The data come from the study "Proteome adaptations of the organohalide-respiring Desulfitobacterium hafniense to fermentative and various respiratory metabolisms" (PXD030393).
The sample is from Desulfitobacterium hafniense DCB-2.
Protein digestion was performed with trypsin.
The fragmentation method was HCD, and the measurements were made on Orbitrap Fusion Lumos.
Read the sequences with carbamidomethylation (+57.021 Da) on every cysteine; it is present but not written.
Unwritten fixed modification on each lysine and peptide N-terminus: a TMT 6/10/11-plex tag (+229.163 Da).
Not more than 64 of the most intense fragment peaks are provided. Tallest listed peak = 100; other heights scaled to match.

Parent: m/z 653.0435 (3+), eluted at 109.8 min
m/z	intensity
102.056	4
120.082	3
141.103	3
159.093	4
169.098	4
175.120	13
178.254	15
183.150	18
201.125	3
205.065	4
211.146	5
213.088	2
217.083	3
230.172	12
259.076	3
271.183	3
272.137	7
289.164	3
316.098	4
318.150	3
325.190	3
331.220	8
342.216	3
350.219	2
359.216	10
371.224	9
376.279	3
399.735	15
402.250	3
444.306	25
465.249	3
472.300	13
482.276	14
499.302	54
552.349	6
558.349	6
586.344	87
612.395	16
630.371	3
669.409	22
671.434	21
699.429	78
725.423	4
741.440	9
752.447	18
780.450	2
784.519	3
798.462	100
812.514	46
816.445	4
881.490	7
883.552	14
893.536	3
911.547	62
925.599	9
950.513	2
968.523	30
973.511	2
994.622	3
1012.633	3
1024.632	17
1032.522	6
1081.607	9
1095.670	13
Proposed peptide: Q[Deamidated]LNILISEM[Oxidation]GLPLNR
Estimated probability: 99%
Modified residues: deamidation on Q1 and oxidation on M9
Formula: C83[13C]4H150N21[15N]O26S
Precursor error: +8.7 ppm
Stretches of unproven order: G10-L11
Fragment annotation: 102.056 imm. E | 175.120 y1 | 183.150 int LP-CO | 201.125 int IS | 205.065 int M[Oxidation]G | 211.146 int LP | 217.083 int SE | 230.172 cleaved tag | 272.137 y2-NH3 | 289.164 y2 | 318.150 int M[Oxidation]GL | 325.190 int PLN | 331.220 a1 | 359.216 b1 | 402.250 y3 | 444.306 a2 | 472.300 b2 | 482.276 y4-NH3 | 499.302 y4 | 558.349 a3 | 586.344 b3 | 669.409 y6 | 671.434 a4 | 699.429 b4 | 752.447 y7-CH4SO | 784.519 a5 | 812.514 b5 | 816.445 y7 | 881.490 y8-CH4SO | 925.599 b6 | 968.523 y9-CH4SO | 994.622 b7-H2O | 1012.633 b7 | 1032.522 y9 | 1081.607 y10-CH4SO